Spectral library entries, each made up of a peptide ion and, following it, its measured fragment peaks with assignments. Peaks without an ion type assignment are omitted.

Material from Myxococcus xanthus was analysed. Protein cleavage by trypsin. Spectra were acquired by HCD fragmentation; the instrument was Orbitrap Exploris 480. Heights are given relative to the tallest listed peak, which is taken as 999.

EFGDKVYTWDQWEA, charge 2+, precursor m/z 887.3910
mz=259.107, int=257, label=b2-H2O
mz=288.134, int=208, label=internal TW
mz=316.129, int=626, label=b3-H2O
mz=405.178, int=343, label=y3
mz=430.173, int=352, label=internal WDQ
mz=577.259, int=203, label=b5
mz=658.319, int=526, label=b6-H2O
mz=676.329, int=551, label=b6
mz=778.355, int=254, label=b12++
mz=821.381, int=338, label=b7-H2O
mz=839.391, int=404, label=b7
mz=922.435, int=461, label=b8-H2O
mz=940.442, int=310, label=b8
mz=1108.523, int=292, label=b9-H2O
mz=1126.530, int=331, label=b9
mz=1223.544, int=178, label=b10-H2O
mz=1241.556, int=371, label=b10
mz=1351.616, int=286, label=b11-H2O
mz=1352.605, int=301, label=b11-NH3
mz=1369.610, int=999, label=b11
Confidence in the match: confident, 99%

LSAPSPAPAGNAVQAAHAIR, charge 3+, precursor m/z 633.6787
mz=254.150, int=180, label=b3-H2O
mz=256.129, int=102, label=internal SAP
mz=297.156, int=28, label=internal APAG
mz=340.160, int=40, label=internal PAGN
mz=353.182, int=148, label=internal APSP
mz=359.240, int=50, label=y3
mz=375.207, int=39, label=y7-NH3++
mz=411.200, int=32, label=internal PAGNA
mz=496.300, int=82, label=y4
mz=543.295, int=164, label=y17+++
mz=554.304, int=63, label=y11++
mz=566.970, int=51, label=y18+++
mz=589.822, int=33, label=y12++
mz=624.336, int=50, label=b7
mz=629.840, int=75, label=y13-NH3++
mz=638.352, int=999, label=y13++
mz=673.868, int=154, label=y14++
mz=722.395, int=569, label=y15++
mz=765.912, int=149, label=y16++
mz=766.424, int=389, label=y7
mz=814.436, int=294, label=y17++
mz=849.948, int=45, label=y18++
mz=865.501, int=115, label=y8
mz=936.546, int=47, label=y9
mz=1050.583, int=33, label=y10
mz=1107.602, int=62, label=y11
mz=1178.644, int=32, label=y12
mz=1275.695, int=169, label=y13
mz=1346.738, int=29, label=y14
Confidence in the match: confident, 99%

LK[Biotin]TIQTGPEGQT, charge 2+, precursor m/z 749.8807
mz=284.124, int=725, label=internal GPE
mz=287.135, int=673, label=y3-H2O
mz=288.119, int=380, label=y3-NH3
mz=305.146, int=184, label=y3
mz=385.172, int=270, label=internal TGPE
mz=412.182, int=608, label=internal PEGQ
mz=447.252, int=131, label=b6-H2O++
mz=468.265, int=824, label=b2
mz=475.761, int=611, label=b7-H2O++
mz=513.229, int=223, label=y5-H2O
mz=531.241, int=609, label=y5
mz=533.291, int=177, label=b8++
mz=551.302, int=360, label=b3-H2O
mz=569.313, int=762, label=b3
mz=570.255, int=349, label=y6-H2O
mz=588.263, int=474, label=y6
mz=588.812, int=274, label=b9-H2O++
mz=589.304, int=240, label=b9-NH3++
mz=597.814, int=184, label=b9++
mz=617.313, int=214, label=b10-H2O++
mz=626.326, int=250, label=b10++
mz=664.387, int=429, label=b4-H2O
mz=671.307, int=171, label=y7-H2O
mz=682.397, int=436, label=b4
mz=689.312, int=346, label=y7
mz=740.876, int=470, label=precursor-H2O++
mz=741.381, int=569, label=precursor-H2O++ M+1
mz=792.443, int=179, label=b5-H2O
mz=810.453, int=860, label=b5
mz=893.490, int=437, label=b6-H2O
mz=894.479, int=250, label=b6-NH3
mz=911.503, int=511, label=b6
mz=950.513, int=675, label=b7-H2O
mz=968.525, int=999, label=b7
mz=1176.613, int=193, label=b9-H2O
mz=1194.620, int=379, label=b9
mz=1251.639, int=151, label=b10
Confidence in the match: fairly confident, 90%

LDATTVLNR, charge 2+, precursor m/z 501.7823
mz=300.156, int=236, label=b3
mz=401.207, int=145, label=b4
mz=402.248, int=337, label=y3
mz=493.270, int=110, label=precursor-NH3++
mz=601.307, int=136, label=b6
mz=602.367, int=757, label=y5
mz=703.411, int=644, label=y6
mz=774.446, int=999, label=y7
mz=871.463, int=143, label=y8-H2O
mz=889.475, int=850, label=y8
Confidence in the match: confident, 98%